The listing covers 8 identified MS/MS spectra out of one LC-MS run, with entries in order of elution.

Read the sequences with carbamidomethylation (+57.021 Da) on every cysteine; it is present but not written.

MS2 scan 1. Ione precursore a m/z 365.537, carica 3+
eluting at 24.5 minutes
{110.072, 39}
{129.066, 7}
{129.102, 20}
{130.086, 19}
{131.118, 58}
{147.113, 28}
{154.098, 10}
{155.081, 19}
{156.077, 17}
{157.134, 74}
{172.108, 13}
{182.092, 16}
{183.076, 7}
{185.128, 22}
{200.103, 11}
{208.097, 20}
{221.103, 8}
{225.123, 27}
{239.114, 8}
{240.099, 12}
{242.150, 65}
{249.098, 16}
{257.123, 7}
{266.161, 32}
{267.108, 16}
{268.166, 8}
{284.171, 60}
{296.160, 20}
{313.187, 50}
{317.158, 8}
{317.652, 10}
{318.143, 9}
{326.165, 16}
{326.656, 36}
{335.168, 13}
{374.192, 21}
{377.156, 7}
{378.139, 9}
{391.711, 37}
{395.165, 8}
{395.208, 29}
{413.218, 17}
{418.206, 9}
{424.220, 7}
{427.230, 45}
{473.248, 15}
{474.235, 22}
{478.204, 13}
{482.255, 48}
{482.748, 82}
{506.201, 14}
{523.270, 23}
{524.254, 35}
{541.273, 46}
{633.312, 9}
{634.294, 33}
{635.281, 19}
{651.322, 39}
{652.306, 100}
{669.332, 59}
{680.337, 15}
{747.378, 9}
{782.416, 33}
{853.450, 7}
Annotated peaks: y1 147.11; y2 284.17; y3 413.22; y4 541.27; y5 669.33; y5^2 335.17; y6 782.42; y6^2 391.71; y7 853.45; y7^2 427.23; b2 242.15; b3 313.19; y1-18 129.10; y1-17 130.09; y2-18 266.16; y3-18 395.21; y5-18 651.32; y5-17 652.31; y5-18^2 326.17; y5-17^2 326.66; y8-18^2 482.26; y8-17^2 482.75; b2-17 225.12; b3-17 296.16; internal-AL-28 157.13; internal-QA-28 172.11; internal-AL 185.13; internal-QA 200.10; internal-EH-28 239.11; internal-EH-18 249.10; internal-QQ 257.12; internal-EH 267.11; internal-QEH-18 377.16; internal-QEH 395.17; imm(H) 110.07
Possible identities:
1. LQALQQEHK [99%]
Calculated monoisotopic mass: 1093.5880 Da
Species: Homo sapiens

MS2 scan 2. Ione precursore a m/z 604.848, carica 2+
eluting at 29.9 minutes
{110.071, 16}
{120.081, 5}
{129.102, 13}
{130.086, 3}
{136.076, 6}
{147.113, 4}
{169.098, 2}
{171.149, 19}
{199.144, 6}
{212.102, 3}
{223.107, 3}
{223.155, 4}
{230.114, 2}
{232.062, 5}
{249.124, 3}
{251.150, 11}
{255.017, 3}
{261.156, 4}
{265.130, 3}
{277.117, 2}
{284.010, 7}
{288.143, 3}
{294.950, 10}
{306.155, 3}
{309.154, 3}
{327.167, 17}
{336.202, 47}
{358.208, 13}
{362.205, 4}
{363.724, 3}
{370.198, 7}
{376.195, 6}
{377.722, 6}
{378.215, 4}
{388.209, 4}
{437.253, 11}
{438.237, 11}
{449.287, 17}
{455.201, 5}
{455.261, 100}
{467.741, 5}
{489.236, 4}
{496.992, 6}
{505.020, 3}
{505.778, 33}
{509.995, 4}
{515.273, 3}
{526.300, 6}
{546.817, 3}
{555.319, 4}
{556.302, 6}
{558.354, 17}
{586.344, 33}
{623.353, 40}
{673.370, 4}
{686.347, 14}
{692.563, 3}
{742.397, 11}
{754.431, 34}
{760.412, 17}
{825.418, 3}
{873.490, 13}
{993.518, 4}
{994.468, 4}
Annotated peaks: y1 147.11; y2 261.16; y3 358.21; y4 455.26; y5 526.30; y6 623.35; y7 760.41; y8 873.49; y8^2 437.25; y9^2 505.78; y10^2 555.32; b2 199.14; b3 336.20; b4 449.29; b5 586.34; b7 754.43; b7^2 377.72; y1-18 129.10; y1-17 130.09; y4-17 438.24; y9-17 993.52; a2 171.15; a5 558.35; internal-PA 169.10; internal-PN 212.10; internal-HL-28 223.16; internal-HL 251.15; internal-HPA 306.16; internal-PPN 309.15; internal-HLH 388.21; imm(H) 110.07
Possible identities:
1. VVHLHPAPPNK [99%]
Calculated monoisotopic mass: 1207.6826 Da
Species: Homo sapiens

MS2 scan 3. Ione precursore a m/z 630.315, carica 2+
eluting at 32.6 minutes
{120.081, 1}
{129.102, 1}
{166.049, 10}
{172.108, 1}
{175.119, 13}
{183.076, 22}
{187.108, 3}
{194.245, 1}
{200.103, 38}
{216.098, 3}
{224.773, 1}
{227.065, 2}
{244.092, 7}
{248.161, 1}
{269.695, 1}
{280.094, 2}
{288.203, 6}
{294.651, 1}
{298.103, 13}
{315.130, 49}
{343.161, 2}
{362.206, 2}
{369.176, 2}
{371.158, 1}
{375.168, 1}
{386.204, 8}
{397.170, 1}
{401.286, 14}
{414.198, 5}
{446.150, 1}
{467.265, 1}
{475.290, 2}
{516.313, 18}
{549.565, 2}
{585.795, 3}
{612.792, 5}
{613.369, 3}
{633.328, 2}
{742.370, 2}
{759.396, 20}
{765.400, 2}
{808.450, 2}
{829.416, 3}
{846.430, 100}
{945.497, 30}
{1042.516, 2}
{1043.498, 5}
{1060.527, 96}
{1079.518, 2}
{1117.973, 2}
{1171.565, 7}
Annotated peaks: y1 175.12; y2 288.20; y3 401.29; y4 516.31; y6 759.40; y7 846.43; y8 945.50; y9 1060.53; b2 200.10; b3 315.13; b4 414.20; y6-17 742.37; y9-18 1042.52; y9-17 1043.50; y10-17 1171.57; y10-18^2 585.80; b2-17 183.08; b3-17 298.10; b4-17 397.17; a2 172.11; a4 386.20; internal-VS 187.11; internal-SQ 216.10; internal-QD 244.09; internal-QDV 343.16; internal-SQDD 446.15
Possible identities:
1. AQDVSQDDLIR [99%]
Calculated monoisotopic mass: 1258.6153 Da
Species: Homo sapiens

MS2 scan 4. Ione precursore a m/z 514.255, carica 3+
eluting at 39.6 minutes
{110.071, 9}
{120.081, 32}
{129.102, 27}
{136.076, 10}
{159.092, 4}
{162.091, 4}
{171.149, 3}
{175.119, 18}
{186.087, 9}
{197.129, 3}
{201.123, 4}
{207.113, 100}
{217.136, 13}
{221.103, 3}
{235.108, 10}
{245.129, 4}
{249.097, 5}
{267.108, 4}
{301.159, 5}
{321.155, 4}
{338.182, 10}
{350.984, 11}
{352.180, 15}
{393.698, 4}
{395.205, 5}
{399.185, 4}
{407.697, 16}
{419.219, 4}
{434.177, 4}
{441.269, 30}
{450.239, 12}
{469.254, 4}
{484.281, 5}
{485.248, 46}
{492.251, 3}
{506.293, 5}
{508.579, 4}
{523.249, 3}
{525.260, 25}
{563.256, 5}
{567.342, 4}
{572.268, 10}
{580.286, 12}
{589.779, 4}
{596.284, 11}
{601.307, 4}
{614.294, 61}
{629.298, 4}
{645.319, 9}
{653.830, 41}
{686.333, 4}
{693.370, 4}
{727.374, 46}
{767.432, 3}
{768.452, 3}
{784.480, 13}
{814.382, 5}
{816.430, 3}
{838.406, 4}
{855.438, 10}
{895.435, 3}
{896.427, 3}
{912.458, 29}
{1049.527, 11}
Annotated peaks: y1 175.12; y2 338.18; y3 485.25; y4 614.29; y5 727.37; y6 855.44; y7 912.46; y8 1049.53; y8^2 525.26; y9^2 589.78; y10^2 653.83; b2 235.11; b4 492.25; b5 629.30; b6 686.33; b7 814.38; b7^2 407.70; y2-17 321.16; y4-18 596.28; y6-17 838.41; y6-18^2 419.22; y7-17 895.44; y10-17^2 645.32; b7-17^2 399.19; a2 207.11; a5 601.31; p-17^3 508.58; internal-GQ 186.09; internal-EH-18 249.10; internal-EH 267.11; internal-KEH 395.21; imm(H) 110.07; imm(F) 120.08; imm(Y) 136.08
Possible identities:
1. SFKEHGQIEFYR [99%]
Calculated monoisotopic mass: 1539.7470 Da
Species: Homo sapiens

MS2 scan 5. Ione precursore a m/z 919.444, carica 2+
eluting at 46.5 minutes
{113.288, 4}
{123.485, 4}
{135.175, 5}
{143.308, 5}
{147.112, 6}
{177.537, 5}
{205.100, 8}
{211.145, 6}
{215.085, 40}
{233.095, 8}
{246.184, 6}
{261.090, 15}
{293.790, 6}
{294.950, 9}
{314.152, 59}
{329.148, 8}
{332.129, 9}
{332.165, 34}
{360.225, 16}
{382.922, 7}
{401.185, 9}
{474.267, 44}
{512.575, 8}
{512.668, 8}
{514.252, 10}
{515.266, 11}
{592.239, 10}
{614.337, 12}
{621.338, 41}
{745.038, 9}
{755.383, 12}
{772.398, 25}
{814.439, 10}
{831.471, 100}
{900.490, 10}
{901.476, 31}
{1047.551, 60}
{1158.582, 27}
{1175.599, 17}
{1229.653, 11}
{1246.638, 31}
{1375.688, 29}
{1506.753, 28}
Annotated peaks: y1 147.11; y2 246.18; y3 360.23; y4 474.27; y5 621.34; y7 831.47; y9 1047.55; y10 1175.60; y11 1246.64; y12 1375.69; y13 1506.75; b2 233.10; b3 332.17; b5 592.24; y7-17 814.44; y8-18 900.49; y8-17 901.48; y9-18^2 515.27; y10-17 1158.58; b2-18 215.09; b3-18 314.15; a2 205.10; internal-PL 211.15; internal-ME 261.09; internal-EAQ 329.15; internal-MEA 332.13
Possible identities:
1. MTVMEAQESPLFNNVK [99%]
Calculated monoisotopic mass: 1836.8750 Da
Species: Homo sapiens

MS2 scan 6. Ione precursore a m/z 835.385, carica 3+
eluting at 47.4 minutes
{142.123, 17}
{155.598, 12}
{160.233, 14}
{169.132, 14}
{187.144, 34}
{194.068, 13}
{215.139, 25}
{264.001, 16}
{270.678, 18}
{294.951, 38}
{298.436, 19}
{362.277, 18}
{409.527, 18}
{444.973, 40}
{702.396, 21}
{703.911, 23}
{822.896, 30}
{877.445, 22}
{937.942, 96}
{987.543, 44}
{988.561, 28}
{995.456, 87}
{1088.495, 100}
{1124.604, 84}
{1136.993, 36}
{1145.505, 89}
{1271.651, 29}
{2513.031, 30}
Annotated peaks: y9 987.54; y10 1124.60; y14^2 822.90; y16^2 937.94; y17^2 995.46; y19^2 1088.50; y20^2 1145.51; b2 215.14; y20-17^2 1136.99; a2 187.14
Possible identities:
1. LTNGEDTEDEEFHGLDEATLLR [90%]
Calculated monoisotopic mass: 2503.1351 Da
Species: Homo sapiens

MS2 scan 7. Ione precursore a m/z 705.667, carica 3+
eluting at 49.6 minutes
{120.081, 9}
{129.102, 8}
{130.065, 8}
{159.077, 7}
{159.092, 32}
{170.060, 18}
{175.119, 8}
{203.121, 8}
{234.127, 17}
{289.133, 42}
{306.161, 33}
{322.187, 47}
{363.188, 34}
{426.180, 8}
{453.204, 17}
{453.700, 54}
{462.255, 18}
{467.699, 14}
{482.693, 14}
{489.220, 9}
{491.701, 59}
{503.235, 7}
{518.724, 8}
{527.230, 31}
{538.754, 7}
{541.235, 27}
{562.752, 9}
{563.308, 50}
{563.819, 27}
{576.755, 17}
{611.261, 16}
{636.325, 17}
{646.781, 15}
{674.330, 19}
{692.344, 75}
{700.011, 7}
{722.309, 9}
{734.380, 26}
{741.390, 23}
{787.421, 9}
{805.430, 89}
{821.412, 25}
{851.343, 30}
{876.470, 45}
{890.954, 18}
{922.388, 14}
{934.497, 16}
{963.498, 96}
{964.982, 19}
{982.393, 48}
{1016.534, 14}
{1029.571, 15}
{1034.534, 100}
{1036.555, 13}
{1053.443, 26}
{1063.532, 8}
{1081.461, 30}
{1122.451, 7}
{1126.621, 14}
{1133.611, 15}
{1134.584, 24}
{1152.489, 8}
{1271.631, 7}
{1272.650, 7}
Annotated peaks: y3 363.19; y4 462.26; y5 563.31; y6 692.34; y7 805.43; y8 876.47; y9 963.50; y10 1034.53; y11 1133.61; b6 722.31; b7 851.34; b7^2 426.18; b8 982.39; b8^2 491.70; b9 1081.46; b9^2 541.24; b10 1152.49; b10^2 576.76; y1-18 129.10; y6-18 674.33; y7-18 787.42; y10-18 1016.53; b8-18^2 482.69; b11-18^2 611.26; b12-18^2 646.78; internal-AS 159.08
Possible identities:
1. [-17.0265]-QSHKEEEMVASALETVSEK [99%]
Calculated monoisotopic mass: 2113.9838 Da
Species: Homo sapiens

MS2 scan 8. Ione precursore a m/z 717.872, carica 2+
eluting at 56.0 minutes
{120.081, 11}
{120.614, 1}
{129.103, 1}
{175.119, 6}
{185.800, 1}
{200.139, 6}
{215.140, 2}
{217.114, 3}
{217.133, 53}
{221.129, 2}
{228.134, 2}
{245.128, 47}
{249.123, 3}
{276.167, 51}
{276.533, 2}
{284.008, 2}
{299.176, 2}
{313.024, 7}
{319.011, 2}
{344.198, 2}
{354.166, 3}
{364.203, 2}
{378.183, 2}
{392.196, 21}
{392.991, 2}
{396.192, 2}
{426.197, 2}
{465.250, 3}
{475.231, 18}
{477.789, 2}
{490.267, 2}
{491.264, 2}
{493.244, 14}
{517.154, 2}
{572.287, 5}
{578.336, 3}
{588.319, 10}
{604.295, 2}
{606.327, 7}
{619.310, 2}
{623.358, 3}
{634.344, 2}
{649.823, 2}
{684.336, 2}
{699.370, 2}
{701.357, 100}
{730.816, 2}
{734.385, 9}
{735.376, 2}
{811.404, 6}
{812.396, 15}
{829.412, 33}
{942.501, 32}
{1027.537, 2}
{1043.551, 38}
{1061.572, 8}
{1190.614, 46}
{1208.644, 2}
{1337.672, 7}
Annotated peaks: y1 175.12; y2 276.17; y4 490.27; y6 701.36; y7 829.41; y8 942.50; y9 1043.55; y10 1190.61; y11 1337.67; b2 245.13; b3 392.20; b4 493.24; b5 606.33; b6 734.39; y6-17 684.34; y7-18 811.40; y7-17 812.40; b4-18 475.23; b5-18 588.32; a2 217.13; a3 364.20; a4 465.25; a5 578.34; internal-TL 215.14; internal-FT-28 221.13; internal-FT 249.12; internal-FFT-18 378.18; internal-FFT 396.19; internal-PNVD 426.20; imm(F) 120.08
Possible identities:
1. PFFTLQPNVDTR [99%]
Calculated monoisotopic mass: 1433.7303 Da
Species: Homo sapiens

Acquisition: In terms of species, the sample is from Homo sapiens. Method used for fragmentation: HCD.